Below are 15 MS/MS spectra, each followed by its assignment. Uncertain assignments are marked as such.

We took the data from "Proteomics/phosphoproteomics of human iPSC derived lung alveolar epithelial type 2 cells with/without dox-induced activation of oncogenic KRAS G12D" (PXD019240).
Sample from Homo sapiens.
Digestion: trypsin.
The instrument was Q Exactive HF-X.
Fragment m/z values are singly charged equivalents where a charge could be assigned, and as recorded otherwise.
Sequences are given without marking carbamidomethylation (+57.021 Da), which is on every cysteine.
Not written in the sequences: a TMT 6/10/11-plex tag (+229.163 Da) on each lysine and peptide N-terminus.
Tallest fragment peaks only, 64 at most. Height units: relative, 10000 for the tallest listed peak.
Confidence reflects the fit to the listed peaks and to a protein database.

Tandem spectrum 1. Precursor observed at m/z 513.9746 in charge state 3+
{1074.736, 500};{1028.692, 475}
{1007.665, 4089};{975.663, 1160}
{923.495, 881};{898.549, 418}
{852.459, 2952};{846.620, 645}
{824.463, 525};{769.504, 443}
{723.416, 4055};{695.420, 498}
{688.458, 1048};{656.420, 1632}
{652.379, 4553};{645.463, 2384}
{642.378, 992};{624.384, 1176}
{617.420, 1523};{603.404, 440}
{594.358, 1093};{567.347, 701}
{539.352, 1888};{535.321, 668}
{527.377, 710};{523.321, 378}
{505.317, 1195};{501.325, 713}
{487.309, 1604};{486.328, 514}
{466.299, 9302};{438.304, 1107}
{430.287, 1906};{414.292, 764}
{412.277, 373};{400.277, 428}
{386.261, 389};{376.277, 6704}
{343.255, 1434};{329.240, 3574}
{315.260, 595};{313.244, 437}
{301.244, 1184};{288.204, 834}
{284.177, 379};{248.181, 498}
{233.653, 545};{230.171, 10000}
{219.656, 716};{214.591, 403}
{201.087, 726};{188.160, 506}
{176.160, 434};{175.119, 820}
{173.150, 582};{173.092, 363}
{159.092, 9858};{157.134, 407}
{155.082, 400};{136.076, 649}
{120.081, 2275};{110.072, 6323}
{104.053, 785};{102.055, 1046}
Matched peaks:
mz,ion
230.171,whole tag
159.092,imm. W
466.299,b2
376.277,y1
110.072,imm. H
652.379,b3
723.416,b4
329.240,b1
852.459,b5
487.309,y2-NH3
617.420,y3
301.244,a1
624.384,a3
438.304,a2
688.458,y4
102.055,imm. E
923.495,b6
201.087,internal AE
233.653,b2 2+
824.463,a5
486.328,y2-H2O
695.420,a4
173.092,internal AE-CO
Leading candidate: VHWAEALQK
Reliability: 0.80

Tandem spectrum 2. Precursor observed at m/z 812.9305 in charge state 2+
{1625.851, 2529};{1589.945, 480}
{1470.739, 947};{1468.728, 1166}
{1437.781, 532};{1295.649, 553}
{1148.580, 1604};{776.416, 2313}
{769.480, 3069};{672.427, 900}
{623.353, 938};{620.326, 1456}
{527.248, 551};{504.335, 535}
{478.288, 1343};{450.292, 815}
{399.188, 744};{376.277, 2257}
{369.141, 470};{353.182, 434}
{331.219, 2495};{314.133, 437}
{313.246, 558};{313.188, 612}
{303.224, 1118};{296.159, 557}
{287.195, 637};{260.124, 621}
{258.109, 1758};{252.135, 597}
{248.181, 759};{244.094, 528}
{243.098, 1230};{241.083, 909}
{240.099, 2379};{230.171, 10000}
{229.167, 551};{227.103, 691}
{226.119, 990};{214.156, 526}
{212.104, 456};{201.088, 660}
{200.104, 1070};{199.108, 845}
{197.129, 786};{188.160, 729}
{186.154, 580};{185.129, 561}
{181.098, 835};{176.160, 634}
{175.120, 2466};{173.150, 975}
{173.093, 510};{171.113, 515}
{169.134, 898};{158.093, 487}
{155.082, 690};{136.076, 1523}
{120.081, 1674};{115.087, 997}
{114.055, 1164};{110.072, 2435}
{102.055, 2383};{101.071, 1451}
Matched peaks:
mz,ion
230.171,whole tag
331.219,b1
175.120,y1
102.055,imm. E
776.416,b5
120.081,imm. F
478.288,b2
303.224,a1
623.353,y5
450.292,a2
158.093,y1-NH3
Leading candidate: TFPSNPESFITR
Reliability: 0.80

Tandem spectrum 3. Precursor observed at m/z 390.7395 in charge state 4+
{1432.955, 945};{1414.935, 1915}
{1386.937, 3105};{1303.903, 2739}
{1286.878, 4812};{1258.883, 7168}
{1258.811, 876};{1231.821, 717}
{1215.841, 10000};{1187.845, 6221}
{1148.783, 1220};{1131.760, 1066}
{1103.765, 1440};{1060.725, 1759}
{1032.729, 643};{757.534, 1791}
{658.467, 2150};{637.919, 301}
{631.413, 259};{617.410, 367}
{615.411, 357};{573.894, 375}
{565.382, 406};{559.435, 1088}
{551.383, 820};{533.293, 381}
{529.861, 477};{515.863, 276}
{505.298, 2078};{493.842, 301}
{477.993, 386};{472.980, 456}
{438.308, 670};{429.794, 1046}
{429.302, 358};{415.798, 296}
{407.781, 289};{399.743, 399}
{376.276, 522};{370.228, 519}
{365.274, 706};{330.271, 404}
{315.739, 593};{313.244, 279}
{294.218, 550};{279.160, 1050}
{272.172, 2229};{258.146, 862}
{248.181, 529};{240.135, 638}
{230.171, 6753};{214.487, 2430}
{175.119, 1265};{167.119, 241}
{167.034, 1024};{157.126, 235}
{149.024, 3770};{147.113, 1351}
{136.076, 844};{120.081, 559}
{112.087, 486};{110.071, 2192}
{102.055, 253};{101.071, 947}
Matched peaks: none made
Leading candidate: no reliable match

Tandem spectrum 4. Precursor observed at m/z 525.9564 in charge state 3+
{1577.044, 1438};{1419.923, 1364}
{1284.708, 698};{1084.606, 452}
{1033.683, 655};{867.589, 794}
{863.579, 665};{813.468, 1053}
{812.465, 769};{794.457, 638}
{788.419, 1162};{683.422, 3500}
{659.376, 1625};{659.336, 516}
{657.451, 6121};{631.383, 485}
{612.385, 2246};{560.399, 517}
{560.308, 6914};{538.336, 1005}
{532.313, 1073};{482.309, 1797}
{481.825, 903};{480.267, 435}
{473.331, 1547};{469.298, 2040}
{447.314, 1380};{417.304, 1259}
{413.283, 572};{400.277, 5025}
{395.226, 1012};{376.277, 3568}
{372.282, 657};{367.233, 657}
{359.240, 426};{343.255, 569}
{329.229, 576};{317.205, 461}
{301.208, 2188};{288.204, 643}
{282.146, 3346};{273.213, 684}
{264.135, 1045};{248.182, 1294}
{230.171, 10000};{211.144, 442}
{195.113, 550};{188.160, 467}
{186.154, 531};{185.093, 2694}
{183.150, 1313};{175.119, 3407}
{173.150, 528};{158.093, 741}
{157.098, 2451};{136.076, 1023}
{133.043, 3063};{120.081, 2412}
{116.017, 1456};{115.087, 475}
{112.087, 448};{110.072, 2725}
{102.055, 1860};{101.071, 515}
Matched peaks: none made
Leading candidate: no peptide assigned

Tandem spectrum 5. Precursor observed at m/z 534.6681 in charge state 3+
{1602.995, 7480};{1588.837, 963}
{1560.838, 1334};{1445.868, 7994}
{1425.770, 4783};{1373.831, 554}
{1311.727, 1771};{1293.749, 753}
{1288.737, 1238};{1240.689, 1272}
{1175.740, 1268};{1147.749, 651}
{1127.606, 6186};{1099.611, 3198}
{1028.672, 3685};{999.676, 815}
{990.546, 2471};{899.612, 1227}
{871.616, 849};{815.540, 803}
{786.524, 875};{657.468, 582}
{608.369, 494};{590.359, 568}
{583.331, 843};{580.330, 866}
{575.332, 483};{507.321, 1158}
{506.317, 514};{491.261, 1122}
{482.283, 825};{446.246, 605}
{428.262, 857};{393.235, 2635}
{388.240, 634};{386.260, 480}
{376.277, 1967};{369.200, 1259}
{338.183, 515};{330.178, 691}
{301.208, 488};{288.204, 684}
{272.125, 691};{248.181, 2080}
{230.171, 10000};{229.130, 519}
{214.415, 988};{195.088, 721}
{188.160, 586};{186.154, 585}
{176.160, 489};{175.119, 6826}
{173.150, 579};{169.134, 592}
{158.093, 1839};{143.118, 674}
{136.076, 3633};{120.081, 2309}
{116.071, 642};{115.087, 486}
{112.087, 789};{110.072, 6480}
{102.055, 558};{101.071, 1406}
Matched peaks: none made
Leading candidate: unidentified

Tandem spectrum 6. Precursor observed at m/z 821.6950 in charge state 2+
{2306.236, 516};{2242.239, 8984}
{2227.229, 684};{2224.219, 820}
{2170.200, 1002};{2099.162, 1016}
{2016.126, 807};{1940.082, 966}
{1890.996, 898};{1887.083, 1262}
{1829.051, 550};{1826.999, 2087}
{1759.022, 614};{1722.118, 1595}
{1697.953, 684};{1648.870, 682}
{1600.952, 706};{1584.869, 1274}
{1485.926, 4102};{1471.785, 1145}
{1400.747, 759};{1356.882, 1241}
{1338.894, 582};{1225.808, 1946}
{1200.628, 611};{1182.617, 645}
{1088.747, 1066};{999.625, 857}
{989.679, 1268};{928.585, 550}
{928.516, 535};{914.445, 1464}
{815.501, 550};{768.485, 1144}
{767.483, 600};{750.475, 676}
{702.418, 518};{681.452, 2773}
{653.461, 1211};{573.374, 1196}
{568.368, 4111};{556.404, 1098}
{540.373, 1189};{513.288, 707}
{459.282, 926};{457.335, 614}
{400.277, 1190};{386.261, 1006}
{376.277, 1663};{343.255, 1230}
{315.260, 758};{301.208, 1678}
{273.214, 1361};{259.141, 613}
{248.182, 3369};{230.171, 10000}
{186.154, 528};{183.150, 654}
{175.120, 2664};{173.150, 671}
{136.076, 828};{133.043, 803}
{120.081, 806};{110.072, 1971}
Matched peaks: none made
Leading candidate: unidentified

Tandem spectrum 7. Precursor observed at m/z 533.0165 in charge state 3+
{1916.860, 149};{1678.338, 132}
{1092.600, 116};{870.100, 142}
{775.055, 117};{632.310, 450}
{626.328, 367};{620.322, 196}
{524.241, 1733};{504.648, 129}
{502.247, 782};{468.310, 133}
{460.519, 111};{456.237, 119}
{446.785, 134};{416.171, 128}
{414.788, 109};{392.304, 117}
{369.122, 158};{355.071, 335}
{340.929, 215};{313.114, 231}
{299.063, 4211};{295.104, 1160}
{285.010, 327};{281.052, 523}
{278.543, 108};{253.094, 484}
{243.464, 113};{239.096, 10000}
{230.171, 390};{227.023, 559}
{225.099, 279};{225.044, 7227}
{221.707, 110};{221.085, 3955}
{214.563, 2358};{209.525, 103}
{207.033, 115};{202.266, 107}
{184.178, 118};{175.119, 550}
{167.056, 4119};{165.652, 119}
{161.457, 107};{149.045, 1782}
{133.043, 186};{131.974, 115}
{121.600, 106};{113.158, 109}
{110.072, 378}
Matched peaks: none made
Leading candidate: no confident match

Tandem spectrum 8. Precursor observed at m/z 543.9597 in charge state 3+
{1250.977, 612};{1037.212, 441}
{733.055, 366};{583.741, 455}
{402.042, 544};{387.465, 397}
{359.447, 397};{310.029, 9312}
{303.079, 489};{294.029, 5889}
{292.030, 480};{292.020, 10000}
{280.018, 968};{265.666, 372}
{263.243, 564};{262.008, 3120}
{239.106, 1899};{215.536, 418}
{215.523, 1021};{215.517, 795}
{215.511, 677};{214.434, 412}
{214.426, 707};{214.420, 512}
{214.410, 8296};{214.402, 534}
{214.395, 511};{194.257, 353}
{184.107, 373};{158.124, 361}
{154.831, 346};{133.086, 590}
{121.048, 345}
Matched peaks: none made
Leading candidate: not identified

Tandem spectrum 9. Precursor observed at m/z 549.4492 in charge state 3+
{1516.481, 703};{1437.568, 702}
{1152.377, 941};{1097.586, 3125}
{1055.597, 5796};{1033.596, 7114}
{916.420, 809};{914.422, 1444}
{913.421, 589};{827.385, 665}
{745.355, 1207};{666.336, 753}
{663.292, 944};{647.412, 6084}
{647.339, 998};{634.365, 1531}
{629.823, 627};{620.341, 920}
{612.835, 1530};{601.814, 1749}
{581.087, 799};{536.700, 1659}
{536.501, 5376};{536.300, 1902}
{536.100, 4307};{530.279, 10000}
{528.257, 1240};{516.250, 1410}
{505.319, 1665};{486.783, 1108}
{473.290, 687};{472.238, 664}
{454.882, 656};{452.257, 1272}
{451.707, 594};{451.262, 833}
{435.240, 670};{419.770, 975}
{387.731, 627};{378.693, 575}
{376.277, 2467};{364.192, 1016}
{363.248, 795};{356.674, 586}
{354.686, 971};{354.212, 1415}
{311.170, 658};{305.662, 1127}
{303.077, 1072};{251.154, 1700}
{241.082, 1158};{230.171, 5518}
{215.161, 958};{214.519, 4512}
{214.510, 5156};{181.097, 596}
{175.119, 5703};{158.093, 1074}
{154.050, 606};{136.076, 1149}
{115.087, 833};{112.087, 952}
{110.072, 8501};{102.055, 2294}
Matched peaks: none made
Leading candidate: no peptide assigned

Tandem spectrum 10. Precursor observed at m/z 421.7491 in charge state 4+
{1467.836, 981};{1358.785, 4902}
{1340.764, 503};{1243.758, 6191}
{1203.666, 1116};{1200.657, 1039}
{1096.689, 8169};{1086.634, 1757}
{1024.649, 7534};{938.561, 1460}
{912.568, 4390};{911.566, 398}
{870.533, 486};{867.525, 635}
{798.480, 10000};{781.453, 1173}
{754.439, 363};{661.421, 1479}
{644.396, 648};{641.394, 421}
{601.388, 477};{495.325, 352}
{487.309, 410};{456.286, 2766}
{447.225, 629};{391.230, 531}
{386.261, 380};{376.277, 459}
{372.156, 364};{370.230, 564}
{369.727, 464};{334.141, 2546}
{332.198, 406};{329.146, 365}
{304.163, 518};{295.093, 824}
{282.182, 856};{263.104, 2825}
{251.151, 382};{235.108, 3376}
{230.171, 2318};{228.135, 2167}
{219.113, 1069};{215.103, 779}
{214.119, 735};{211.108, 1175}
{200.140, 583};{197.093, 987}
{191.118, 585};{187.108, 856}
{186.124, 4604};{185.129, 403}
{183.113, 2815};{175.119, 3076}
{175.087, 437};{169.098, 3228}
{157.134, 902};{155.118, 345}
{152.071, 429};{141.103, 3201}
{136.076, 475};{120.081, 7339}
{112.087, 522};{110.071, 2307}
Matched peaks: none made
Leading candidate: none found

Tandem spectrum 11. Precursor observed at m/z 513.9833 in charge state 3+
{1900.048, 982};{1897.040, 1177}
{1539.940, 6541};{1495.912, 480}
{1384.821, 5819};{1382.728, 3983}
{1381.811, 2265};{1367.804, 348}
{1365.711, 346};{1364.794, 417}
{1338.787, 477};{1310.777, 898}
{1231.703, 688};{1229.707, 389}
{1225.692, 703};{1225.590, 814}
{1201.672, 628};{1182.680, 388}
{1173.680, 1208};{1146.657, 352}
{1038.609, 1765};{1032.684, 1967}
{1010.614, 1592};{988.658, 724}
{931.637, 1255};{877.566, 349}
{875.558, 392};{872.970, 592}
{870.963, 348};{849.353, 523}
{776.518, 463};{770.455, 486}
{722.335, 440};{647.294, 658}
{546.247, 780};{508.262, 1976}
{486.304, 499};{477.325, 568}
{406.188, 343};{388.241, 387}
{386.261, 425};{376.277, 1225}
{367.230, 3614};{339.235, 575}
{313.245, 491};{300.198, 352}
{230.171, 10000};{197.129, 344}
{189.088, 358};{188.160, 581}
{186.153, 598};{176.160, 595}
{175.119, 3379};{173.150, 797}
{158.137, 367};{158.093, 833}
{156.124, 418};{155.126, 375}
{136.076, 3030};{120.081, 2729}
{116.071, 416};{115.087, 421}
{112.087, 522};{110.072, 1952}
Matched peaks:
mz,ion
230.171,whole tag
1539.940,p
136.076,imm. Y
508.262,b2
1032.684,y5
931.637,y4
376.277,y1
477.325,y2
1146.657,b6-H2O
Leading candidate: YDTPKTK
Reliability: 0.65

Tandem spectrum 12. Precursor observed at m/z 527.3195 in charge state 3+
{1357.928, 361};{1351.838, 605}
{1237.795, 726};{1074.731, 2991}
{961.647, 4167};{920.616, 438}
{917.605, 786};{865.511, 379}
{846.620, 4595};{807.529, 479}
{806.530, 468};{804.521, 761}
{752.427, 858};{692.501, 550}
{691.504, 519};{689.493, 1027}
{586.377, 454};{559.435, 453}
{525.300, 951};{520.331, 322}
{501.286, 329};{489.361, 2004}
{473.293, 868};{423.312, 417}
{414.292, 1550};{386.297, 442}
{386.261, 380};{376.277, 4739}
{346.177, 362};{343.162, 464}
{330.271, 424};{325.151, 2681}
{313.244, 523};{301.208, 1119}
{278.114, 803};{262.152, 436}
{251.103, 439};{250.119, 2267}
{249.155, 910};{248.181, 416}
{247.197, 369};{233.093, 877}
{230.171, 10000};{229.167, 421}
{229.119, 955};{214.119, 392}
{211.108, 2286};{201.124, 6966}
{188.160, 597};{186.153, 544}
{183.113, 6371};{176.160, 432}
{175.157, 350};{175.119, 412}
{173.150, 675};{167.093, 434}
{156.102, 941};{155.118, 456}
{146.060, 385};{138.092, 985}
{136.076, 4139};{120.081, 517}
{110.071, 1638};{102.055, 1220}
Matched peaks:
mz,ion
230.171,whole tag
376.277,y1
846.620,y3
961.647,y4
489.361,y2
Leading candidate: GNM(+15.99)ADKLK
Reliability: 0.45

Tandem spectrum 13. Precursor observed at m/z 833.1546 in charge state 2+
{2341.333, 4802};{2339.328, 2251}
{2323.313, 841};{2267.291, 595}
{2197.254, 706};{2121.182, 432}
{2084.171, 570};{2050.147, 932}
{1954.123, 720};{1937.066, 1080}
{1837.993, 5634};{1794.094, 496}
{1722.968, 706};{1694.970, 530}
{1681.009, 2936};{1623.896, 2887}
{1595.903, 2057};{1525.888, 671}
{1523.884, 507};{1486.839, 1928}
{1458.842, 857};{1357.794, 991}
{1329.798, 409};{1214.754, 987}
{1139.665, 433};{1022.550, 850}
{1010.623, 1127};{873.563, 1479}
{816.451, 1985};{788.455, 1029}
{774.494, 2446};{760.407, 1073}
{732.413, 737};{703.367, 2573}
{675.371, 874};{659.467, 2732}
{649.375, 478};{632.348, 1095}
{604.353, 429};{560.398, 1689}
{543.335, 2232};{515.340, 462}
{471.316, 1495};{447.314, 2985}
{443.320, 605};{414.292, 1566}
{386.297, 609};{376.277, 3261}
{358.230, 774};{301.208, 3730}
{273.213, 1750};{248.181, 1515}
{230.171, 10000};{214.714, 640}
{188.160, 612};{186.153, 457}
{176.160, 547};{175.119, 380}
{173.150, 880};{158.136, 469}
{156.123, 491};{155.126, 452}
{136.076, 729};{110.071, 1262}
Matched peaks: none made
Leading candidate: no reliable match

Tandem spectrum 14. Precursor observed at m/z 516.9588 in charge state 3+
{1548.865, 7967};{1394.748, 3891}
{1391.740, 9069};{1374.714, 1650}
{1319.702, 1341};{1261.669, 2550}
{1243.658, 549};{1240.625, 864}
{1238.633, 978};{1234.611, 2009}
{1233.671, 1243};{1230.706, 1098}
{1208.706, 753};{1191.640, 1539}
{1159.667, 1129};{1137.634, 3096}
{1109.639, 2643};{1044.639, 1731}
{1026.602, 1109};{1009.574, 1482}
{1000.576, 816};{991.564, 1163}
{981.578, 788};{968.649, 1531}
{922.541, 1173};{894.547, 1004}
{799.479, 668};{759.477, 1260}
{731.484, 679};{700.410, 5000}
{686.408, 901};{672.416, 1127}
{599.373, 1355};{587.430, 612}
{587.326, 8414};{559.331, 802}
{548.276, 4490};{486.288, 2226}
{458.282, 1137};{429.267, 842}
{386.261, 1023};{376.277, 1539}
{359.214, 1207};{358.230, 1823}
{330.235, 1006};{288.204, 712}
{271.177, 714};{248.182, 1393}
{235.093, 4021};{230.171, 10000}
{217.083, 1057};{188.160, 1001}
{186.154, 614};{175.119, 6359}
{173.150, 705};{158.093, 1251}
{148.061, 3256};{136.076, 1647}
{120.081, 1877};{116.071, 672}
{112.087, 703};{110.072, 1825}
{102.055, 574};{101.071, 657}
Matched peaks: none made
Leading candidate: no reliable match

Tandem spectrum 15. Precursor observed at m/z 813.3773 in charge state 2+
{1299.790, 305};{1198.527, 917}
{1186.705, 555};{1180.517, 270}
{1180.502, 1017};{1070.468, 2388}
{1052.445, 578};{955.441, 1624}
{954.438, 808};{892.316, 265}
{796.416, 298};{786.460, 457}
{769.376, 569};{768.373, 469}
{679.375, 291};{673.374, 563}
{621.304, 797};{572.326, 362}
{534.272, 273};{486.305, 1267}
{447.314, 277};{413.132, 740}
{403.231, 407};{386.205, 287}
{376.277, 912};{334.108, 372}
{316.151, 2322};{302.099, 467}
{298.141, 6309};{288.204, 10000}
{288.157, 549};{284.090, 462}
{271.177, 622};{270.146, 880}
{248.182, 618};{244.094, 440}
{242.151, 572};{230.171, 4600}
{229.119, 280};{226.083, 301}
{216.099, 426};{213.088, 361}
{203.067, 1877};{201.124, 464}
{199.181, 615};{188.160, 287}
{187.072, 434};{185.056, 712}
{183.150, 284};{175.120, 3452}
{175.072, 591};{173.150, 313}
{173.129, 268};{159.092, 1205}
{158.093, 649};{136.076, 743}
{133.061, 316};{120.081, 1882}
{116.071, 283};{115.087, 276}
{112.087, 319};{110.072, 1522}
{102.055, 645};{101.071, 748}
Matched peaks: none made
Leading candidate: no confident match